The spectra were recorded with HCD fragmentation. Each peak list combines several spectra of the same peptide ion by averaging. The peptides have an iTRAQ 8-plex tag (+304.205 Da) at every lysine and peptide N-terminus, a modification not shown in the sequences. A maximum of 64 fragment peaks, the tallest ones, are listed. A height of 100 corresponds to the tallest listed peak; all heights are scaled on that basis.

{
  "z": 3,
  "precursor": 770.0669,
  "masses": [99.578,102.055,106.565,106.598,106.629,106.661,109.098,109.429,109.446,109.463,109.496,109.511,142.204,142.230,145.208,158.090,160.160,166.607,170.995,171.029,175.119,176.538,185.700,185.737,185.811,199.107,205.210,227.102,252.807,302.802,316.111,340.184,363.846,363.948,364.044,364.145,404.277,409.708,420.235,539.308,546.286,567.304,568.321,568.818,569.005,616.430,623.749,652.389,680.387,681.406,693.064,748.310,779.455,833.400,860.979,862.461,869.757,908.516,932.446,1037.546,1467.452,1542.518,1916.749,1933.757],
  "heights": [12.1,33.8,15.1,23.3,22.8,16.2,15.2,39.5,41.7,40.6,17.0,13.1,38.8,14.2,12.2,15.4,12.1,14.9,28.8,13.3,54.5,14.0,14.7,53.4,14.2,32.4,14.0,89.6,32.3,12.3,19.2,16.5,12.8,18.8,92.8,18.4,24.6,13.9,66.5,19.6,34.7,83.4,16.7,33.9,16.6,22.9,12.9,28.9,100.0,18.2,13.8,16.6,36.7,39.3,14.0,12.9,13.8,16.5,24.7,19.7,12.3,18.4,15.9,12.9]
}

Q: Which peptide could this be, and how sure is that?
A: DFLVEEPEIVTADEIER (confident, 99%)

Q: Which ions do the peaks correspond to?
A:
b3 680.39
b2 567.30
b1 420.24
y1 175.12
y7 833.40
b4 779.46
y4 546.29
E immonium 102.06
a3 652.39
y8 932.45
b6 1037.55
a2 539.31
int ADE 316.11
b5 908.52
int PEI 340.18
y1-NH3 158.09

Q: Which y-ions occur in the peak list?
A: y1, y4, y7 and y8.

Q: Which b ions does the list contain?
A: b1, b2, b3, b4, b5 and b6.

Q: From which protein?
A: UDP-glycosyltransferase 71B1 (UGT71B1, Q9LSY9), residues 408 to 424.

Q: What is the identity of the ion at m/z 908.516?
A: It is b5 at m/z 908.516: the first 5 residues (DFLVE), charge 1+.